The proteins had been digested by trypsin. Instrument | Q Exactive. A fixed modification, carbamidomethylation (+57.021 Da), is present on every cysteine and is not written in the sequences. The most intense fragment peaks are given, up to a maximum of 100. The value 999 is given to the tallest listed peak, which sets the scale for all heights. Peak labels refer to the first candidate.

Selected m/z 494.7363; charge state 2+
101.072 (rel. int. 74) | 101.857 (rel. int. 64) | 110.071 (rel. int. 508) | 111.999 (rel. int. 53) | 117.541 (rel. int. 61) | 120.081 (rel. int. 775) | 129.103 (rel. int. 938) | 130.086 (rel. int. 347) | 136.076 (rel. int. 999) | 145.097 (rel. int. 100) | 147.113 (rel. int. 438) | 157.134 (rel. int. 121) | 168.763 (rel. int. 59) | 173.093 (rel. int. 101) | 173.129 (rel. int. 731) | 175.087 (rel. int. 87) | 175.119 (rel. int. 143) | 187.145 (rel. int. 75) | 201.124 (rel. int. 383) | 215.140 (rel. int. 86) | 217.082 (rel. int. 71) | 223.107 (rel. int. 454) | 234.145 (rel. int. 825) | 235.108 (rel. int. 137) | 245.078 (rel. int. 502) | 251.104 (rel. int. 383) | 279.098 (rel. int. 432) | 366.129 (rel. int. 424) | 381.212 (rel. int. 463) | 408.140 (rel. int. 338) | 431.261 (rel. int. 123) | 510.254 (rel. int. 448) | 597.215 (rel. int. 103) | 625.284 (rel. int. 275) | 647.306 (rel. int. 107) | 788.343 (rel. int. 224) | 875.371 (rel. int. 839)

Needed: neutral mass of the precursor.
987.458 Da, calculated as (m/z − 1.00728) × 2.

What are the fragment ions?
m/z 136.08: immonium Y
m/z 129.10: y1-H2O
m/z 875.37: y7
m/z 234.15: y2
m/z 120.08: immonium F
m/z 173.13: a2
m/z 245.08: internal-DE
m/z 381.21: y3
m/z 223.11: internal-SY-CO
m/z 510.25: y4
m/z 147.11: y1
m/z 279.10: internal-YD
m/z 366.13: internal-SYD
m/z 201.12: b2
m/z 251.10: internal-SY
m/z 130.09: y1-NH3
m/z 408.14: internal-YDE
m/z 625.28: y5
m/z 788.34: y6
m/z 235.11: internal-FS
m/z 217.08: internal-DE-CO

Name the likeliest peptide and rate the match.
ISYDEFSK
Confidence: very high, 99%